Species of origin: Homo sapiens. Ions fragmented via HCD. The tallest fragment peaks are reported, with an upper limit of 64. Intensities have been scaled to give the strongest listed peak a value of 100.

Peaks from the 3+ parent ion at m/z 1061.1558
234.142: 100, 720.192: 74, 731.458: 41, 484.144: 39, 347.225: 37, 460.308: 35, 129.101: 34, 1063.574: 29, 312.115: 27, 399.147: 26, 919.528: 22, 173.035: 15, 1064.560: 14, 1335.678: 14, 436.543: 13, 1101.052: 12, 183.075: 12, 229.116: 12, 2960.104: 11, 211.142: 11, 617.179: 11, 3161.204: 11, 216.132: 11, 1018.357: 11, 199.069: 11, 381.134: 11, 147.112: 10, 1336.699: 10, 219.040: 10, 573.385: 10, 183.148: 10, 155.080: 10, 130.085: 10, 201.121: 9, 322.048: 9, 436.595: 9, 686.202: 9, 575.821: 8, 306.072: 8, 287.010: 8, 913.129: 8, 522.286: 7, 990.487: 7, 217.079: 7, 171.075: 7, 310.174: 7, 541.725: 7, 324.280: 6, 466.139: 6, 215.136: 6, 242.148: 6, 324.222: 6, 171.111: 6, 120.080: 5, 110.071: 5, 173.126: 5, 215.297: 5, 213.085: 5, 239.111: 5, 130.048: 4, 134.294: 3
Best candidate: [Carbamyl]-ENC[Carbamidomethyl]DC[Carbamidomethyl]LQGFQLTHSLGGGTGSGMGTLLISK
P(correct): 0.90
Modified residues: carbamylation on the N-terminus, carbamidomethylation on C3 and carbamidomethylation on C5; Elemental formula: C131H213N39O47S3; Monoisotopic mass: 3180.4638 Da; Intensity explained: 38%; Source protein: Tubulin beta-3 chain (TUBB3, Q13509); Position in protein: 125-154; Organism: Homo sapiens; Precursor neutral mass: 3180.446 Da
Assigned peaks: y2 (234.142); y7 (731.458); y3 (347.225); y4 (460.308); y1-H2O (129.101); y11 (1063.574); y15 (1335.678); y23-H2O 2+ (1101.052); y2-H2O (216.132); y1 (147.112); y1-NH3 (130.085); imm F (120.080); imm H (110.071)